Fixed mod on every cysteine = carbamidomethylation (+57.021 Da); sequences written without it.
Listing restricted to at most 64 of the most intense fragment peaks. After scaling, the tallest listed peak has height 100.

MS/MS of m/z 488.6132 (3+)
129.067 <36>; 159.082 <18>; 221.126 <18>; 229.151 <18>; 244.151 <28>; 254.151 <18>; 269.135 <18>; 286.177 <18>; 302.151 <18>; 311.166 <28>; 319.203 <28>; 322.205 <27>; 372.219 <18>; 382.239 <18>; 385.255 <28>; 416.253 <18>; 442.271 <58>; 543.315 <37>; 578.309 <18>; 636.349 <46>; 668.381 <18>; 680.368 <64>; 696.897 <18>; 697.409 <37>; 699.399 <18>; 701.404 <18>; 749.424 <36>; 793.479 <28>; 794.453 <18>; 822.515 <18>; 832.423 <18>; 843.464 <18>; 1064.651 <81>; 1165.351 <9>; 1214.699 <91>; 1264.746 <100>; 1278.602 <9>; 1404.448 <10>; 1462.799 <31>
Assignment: AGASLGTLLHTPGLR [probable, 90%]
Modified residues: none | Elemental formula: C64H110N20O19 | Matched intensity: 35% | Precursor neutral mass: 1462.818 Da
Fragment annotation: 129.07 b2, 442.27 y4, 543.32 y5, 636.35 b14-H2O++, 668.38 y13++, 680.37 y6, 696.90 y14++, 793.48 y7, 1264.75 y12

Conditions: The protease used was trypsin.